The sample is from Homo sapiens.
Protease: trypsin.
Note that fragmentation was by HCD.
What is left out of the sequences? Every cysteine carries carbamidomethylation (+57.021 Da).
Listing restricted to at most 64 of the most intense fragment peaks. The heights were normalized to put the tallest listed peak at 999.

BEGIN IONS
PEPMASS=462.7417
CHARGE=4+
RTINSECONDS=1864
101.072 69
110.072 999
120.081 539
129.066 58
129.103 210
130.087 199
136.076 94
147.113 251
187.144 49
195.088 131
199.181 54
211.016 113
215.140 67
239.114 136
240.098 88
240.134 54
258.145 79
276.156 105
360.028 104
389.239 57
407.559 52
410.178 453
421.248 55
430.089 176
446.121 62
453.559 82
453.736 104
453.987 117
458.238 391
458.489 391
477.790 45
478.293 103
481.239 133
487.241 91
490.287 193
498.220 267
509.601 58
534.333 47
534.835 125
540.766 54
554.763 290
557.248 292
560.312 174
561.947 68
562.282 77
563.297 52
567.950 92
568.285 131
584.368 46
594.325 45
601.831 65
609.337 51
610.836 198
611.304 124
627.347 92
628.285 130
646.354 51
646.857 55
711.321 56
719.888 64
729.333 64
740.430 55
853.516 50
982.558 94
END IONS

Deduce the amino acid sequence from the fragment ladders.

Precursor neutral mass is 1846.938 Da (m/z 462.7417, charge state 4+).

y fragments, read from the C-terminus, starting with one water and one proton (19.018):
y1 147.113: +128.095 = K
y2 276.156: +129.043 = E
y3 389.239: +113.083 = L/I
y4 490.287: +101.048 = T
y5 627.347: +137.060 = H
y6 740.430: +113.083 = L/I
y7 853.516: +113.086 = L/I
y8 982.558: +129.042 = E
Subtract the last y ion from the whole peptide (MH+): 865.39 = a stretch that the mass alone does not identify

Reading from the N-terminal end, the b series starts at a proton (1.007):
b2 195.088: +194.081 = tentatively G + H, order unknown
b4 410.178: +215.090 = tentatively N + T, or Q + S, order unknown
b5 557.248: +147.070 = F
b6 628.285: +71.037 = A
b7 729.333: +101.048 = T

Between the cleavages of b 729.333 and y 982.558, by the precursor mass: 137.06 = H

Partial sequence: {194.081}{215.090}FATHELLHTLEK. Each L may be isoleucine.

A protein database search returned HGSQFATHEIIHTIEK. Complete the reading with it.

194.081 Da is HG, whose residues add up to 194.080.
215.090 Da is SQ, whose residues add up to 215.091.
Calculated mass 1846.933 Da; observed 1846.938 Da.

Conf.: 99%
Annotated peaks:
101.072 Q immonium
110.072 H immonium
120.081 F immonium
129.103 y1-H2O
130.087 y1-NH3
147.113 y1
187.144 int. TI-CO
195.088 b2
215.140 int. TI
239.114 int. TH
258.145 y2-H2O
276.156 y2
389.239 y3
407.559 y10+++
410.178 b4
453.559 b12+++
458.238 p-H2O++++
458.489 p-NH3++++
481.239 int. THEI
487.241 b13+++
490.287 y4
498.220 b9++
554.763 b10++
557.248 b5
560.312 y9++
567.950 b15+++
568.285 b15+++ iso1
601.831 y10-H2O++
609.337 y5-H2O
610.836 y10++
611.304 b11++
627.347 y5
628.285 b6
646.354 y11++
646.857 y11++ iso1
711.321 b7-H2O
719.888 y12++
729.333 b7
740.430 y6
853.516 y7
982.558 y8